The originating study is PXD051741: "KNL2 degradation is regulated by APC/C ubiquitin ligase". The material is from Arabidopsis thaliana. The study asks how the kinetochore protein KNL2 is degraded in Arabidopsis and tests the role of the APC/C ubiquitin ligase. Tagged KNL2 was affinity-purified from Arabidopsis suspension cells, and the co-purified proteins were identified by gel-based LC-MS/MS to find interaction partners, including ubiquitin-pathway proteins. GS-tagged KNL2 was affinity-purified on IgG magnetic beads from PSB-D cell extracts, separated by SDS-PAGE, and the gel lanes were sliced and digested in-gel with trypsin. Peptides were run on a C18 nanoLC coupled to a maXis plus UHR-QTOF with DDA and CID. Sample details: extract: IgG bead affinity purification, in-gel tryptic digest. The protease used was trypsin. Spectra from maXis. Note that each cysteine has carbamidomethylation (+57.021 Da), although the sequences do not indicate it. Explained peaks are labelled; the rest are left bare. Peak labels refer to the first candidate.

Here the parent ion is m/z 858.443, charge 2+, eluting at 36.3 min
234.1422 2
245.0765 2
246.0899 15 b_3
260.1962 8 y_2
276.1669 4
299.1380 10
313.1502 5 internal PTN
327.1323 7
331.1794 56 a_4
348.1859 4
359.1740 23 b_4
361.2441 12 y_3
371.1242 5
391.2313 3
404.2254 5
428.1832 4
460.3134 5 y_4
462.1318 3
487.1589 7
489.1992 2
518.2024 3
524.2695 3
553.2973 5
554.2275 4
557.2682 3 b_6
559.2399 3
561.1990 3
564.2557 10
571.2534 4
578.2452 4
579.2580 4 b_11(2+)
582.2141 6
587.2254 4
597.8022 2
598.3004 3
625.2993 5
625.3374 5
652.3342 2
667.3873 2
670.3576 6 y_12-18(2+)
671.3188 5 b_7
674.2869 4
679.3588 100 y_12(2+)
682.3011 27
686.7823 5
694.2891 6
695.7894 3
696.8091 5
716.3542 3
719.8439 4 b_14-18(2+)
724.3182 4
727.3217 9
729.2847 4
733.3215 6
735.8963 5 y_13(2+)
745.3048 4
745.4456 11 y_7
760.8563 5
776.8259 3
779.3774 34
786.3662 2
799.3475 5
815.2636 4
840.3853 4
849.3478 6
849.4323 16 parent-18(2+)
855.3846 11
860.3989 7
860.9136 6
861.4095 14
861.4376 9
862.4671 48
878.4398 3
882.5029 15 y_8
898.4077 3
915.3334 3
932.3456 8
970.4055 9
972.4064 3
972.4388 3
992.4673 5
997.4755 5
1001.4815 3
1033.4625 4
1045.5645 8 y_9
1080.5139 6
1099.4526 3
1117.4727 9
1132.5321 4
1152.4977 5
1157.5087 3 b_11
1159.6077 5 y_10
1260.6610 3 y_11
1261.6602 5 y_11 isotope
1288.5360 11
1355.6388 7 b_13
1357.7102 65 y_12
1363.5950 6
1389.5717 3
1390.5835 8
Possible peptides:
1. MGGIPTNYHGEVVTIK [0.99]
Molecular formula: C76H122N20O23S; Calculated monoisotopic mass: 1714.8712 Da; Intensity explained: 45%; Backbone bonds with an ion: 11 of 15; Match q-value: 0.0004; Taxon: Arabidopsis thaliana; Termini: one end was not made by the enzyme; Order not shown by the fragments: M1-G3, G10-E11, I15-K16